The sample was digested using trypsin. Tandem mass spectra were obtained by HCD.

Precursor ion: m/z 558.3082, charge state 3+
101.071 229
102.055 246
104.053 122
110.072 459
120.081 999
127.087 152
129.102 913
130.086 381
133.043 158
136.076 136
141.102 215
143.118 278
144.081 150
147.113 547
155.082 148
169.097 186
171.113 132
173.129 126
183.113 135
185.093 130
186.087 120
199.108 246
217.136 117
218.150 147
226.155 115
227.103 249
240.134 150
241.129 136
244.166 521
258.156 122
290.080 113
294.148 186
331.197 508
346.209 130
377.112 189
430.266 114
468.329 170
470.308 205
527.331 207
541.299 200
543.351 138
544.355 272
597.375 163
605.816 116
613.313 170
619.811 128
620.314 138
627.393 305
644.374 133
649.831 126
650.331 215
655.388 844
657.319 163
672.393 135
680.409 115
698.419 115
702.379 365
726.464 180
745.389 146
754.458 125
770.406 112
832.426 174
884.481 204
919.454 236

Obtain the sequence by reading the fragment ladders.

Given a precursor m/z of 558.3082 and a charge of 3+, the neutral mass equals 1671.903 Da.

y ions, from the C-terminus, starting at water plus a proton (19.018):
y1 147.113: +128.095 = K
y2 244.166: +97.053 = P
y3 331.197: +87.031 = S
y4 430.266: +99.069 = V
y5 543.351: +113.085 = L/I
y6 672.393: +129.042 = E
y7 832.426: +160.033 = C(+57.02)
y8 919.454: +87.028 = S
Remainder from the last y ion to MH+: 753.46 = a stretch that the mass alone does not identify

b series, N-terminal residue first, counted from a proton (1.007):
b2 258.156: +257.149 = a mass that would fit E + K, or R + T
b4 470.308: +212.152 = a mass that would fit L/I + V
b5 527.331: +57.023 = G
b6 655.388: +128.057 = Q
b7 754.458: +99.070 = V

Reading, N- to C-terminus: (257.149 Da)(212.152 Da)GQVSC(+57.02)ELVSPK (unresolved stretches are given as masses). Read L as L or I.

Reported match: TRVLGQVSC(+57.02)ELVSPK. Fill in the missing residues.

257.149 Da is TR, whose residues add up to 257.149.
212.152 Da is VL, whose residues add up to 212.152.
The peptide's calculated mass is 1671.898 Da.

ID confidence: 99%
Ions assigned:
ion	m/z
y1	147.113
y2	244.166
y3	331.197
y4	430.266
y5	543.351
y6	672.393
y7	832.426
y8	919.454
b2	258.156
b4	470.308
b5	527.331
b6	655.388
b7	754.458
y1-H2O	129.102
y1-NH3	130.086
y2-H2O	226.155
y12-NH3^2	650.331
b2-NH3	241.129
a6	627.393
a7	726.464
int(SC(+57.02)E)	377.112
immonium Q	101.071
immonium E	102.055
immonium C(cam)	133.043